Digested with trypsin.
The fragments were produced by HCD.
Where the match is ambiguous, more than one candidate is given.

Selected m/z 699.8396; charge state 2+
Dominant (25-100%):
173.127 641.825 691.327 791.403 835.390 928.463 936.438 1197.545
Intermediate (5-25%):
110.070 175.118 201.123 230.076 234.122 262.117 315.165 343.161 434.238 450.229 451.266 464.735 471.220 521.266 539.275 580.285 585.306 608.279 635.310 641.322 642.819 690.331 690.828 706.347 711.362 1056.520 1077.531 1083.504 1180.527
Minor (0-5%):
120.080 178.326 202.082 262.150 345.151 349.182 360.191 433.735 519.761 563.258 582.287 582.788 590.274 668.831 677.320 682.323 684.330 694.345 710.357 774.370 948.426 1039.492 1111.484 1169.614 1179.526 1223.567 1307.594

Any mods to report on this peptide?
Nope.

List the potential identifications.
NDLQHPNEYIR - 0.99

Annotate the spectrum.
110.070 [Imm-H], 175.118 [y_1], 202.082 [a_2], 230.076 [b_2], 315.165 [a_3], 343.161 [b_3], 434.238 [y_3-NH3], 451.266 [y_3], 464.735 [y_7 2+], 471.220 [b_4], 519.761 [y_8-H2O 2+], 580.285 [a_5], 585.306 [y_9 2+], 608.279 [b_5], 642.819 [y_10 2+], 677.320 [y_5-NH3], 691.327 [precursor-NH3 2+], 694.345 [y_5], 774.370 [y_6-NH3], 791.403 [y_6], 928.463 [y_7], 1039.492 [y_8-NH3], 1056.520 [y_8], 1111.484 [b_9], 1169.614 [y_9]